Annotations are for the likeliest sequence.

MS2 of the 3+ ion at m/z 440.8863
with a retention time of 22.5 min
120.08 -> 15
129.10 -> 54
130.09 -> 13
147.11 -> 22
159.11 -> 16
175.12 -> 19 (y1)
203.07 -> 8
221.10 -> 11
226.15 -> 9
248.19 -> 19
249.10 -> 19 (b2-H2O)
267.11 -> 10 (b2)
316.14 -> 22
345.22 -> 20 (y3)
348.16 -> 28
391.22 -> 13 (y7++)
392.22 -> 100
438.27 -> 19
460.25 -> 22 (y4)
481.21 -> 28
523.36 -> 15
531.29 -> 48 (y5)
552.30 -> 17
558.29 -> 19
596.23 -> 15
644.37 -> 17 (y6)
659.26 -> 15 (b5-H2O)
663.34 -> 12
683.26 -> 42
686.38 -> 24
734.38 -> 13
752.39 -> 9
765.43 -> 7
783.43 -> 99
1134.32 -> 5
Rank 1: EHWSHLADAVR (99%)
Formula: C58H85N19O17; Precursor mass error: -0.0 ppm; Bonds covered: 7 of 10; Residues whose order the peaks leave open: E1-H2, W3-S4, A9-V10

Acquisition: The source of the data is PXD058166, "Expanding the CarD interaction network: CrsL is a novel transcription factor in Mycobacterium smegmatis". Organism: Mycolicibacterium smegmatis. Anti-FLAG M2 resin immunoprecipitation from lysates, elution with 3x FLAG peptide, tryptic digestion; nanoLC on Acclaim PepMap100 50 cm column coupled to Orbitrap Fusion Lumos, label-free. The protease here was trypsin. Instrument: Orbitrap Fusion Lumos; fragmentation: HCD.